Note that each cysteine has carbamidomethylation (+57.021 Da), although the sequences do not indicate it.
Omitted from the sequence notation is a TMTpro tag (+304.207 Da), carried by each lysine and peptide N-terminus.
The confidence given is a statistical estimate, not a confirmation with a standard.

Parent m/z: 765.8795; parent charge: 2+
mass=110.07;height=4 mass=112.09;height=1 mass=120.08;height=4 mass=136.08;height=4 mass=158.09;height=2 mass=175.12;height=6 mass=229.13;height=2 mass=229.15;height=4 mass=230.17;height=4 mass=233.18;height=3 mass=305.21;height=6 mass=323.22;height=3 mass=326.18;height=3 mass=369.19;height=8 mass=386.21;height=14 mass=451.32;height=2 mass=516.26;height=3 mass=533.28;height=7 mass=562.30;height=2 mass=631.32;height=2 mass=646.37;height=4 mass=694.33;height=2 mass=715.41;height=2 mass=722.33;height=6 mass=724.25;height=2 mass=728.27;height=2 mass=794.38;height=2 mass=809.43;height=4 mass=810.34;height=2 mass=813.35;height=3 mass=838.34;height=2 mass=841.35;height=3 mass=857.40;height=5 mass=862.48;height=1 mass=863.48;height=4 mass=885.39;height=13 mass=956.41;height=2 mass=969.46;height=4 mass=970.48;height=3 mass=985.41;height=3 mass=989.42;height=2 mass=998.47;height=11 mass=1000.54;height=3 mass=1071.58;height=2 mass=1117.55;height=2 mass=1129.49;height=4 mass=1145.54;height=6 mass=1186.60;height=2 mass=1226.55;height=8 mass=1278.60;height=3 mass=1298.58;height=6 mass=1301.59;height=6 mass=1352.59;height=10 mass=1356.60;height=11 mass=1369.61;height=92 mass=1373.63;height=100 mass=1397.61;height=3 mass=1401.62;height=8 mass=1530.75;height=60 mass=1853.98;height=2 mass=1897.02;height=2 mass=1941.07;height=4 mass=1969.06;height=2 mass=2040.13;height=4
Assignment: PCCYIFPGGR
P(correct): 99%
Other contenders: none in contention
Calculated monoisotopic mass: 1529.7444 Da
Error: +0.0 ppm
Intensity explained: 36%
Measured neutral mass: 1529.744 Da
Residues whose order the peaks leave open: P7-G9
Annotated peaks:
m/z 1530.75: precursor
m/z 386.21: y4
m/z 885.39: b4
m/z 998.47: b5
m/z 369.19: y4-NH3
m/z 533.28: y5
m/z 175.12: y1
m/z 305.21: whole tag
m/z 1145.54: b6
m/z 722.33: b3
m/z 857.40: a4
m/z 809.43: y7
m/z 1129.49: y9
m/z 969.46: y8
m/z 646.37: y6
m/z 120.08: Imm-F
m/z 136.08: Imm-Y
m/z 970.48: a5
m/z 516.26: y5-NH3
m/z 1117.55: a6
m/z 562.30: b2
m/z 694.33: a3
m/z 158.09: y1-NH3
m/z 112.09: Imm-R-NH3

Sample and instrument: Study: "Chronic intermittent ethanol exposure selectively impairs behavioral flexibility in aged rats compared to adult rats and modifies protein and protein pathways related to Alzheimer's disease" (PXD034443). The sample material stems from Rattus norvegicus. Conditions of this sample: material: hippocampus; time: aged (70 weeks old at start); tmt mix: ethanol gavage and water gavage rats; fraction: 12. The proteins underwent trypsin digestion. Instrument | Q Exactive HF.